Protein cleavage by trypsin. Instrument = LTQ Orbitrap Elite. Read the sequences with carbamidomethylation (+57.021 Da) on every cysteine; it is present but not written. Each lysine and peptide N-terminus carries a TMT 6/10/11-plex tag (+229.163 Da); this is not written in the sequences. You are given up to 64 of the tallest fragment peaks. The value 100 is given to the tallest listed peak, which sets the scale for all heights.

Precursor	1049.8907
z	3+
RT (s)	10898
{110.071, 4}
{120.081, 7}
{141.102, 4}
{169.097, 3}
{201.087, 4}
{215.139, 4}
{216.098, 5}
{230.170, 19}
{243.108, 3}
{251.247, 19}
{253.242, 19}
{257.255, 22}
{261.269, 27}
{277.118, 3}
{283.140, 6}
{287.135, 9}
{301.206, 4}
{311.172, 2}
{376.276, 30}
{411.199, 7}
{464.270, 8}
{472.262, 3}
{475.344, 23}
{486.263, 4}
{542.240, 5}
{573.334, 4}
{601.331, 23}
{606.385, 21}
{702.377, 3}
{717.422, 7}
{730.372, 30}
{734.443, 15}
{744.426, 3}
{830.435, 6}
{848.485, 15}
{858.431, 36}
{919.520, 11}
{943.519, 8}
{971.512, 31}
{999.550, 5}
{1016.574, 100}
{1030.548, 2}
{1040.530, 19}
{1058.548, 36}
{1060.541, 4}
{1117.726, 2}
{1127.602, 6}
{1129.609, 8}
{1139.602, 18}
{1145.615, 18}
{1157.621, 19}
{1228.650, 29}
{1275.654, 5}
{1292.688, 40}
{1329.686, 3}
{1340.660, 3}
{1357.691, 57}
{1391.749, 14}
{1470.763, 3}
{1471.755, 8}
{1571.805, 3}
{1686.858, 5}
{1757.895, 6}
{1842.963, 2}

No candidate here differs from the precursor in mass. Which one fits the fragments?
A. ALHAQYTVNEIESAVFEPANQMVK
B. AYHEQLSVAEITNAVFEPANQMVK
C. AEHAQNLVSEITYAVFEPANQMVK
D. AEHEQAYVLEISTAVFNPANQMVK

B, namely AYHEQLSVAEITNAVFEPANQMVK. The b and y ion matches total 11 for A, 22 for B, 11 for C and 8 for D.

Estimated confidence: 0.99
Interpreted peaks: 110.071: H immonium; 120.081: F immonium; 141.102: int(PA-28); 169.097: int(PA); 201.087: int(AE); 215.139: int(IT); 216.098: int(TN); 230.170: tag ion; 243.108: int(NQ); 277.118: int(FE); 283.140: int(PAN); 287.135: int(TNA); 301.206: b1; 376.276: y1; 411.199: int(PANQ); 464.270: b2; 475.344: y2; 486.263: b6^2; 542.240: int(PANQM); 573.334: a3; 601.331: b3; 606.385: y3; 702.377: a4; 717.422: y4-17; 730.372: b4; 734.443: y4; 830.435: y13-18^2; 848.485: y5; 858.431: b5; 919.520: y6; 943.519: a6; 971.512: b6; 999.550: y7-17; 1016.574: y7; 1030.548: a7; 1040.530: b7-18; 1058.548: b7; 1127.602: y8-18; 1139.602: b8-18; 1145.615: y8; 1157.621: b8; 1228.650: b9; 1275.654: y9-17; 1292.688: y9; 1340.660: b10-17; 1357.691: b10; 1391.749: y10; 1470.763: b11